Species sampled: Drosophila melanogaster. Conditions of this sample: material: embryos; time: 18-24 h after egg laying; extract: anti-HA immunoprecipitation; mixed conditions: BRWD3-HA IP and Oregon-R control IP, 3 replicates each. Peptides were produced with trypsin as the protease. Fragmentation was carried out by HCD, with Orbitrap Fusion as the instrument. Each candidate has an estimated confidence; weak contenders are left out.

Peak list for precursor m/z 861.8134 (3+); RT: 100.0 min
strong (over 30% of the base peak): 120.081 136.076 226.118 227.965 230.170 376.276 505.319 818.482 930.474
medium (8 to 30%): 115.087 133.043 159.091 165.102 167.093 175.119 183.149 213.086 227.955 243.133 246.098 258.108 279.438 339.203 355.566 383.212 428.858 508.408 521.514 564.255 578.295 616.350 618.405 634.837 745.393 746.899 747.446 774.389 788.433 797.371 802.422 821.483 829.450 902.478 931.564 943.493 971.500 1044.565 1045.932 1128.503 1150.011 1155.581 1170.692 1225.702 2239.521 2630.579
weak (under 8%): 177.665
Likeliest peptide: [TMT6plex]-EASVEGQPQLLEAAIAEIEK[TMT6plex], secure
Elemental formula: C108[13C]8H193N25[15N]2O38
Error: -1.0 ppm
Explained intensity: 41%
Cleavages seen: 11 of 19
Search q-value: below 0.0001
Protein match: Titin (sls, Q9I7U4)
Taxon: Drosophila melanogaster
Neutral mass: 2582.418 Da
Residues whose order the peaks leave open: E1-V4, P8-Q9, L10-A14
Peak annotations: whole tag at 230.170; internal PQL at 339.203; y1 at 376.276; y2 at 505.319; b4 at 616.350; y3 at 618.405; b5 at 745.393; y4 at 747.446; b6 at 802.422; y5 at 818.482; a7 at 902.478; b7 at 930.474; y6 at 931.564; b9 at 1155.581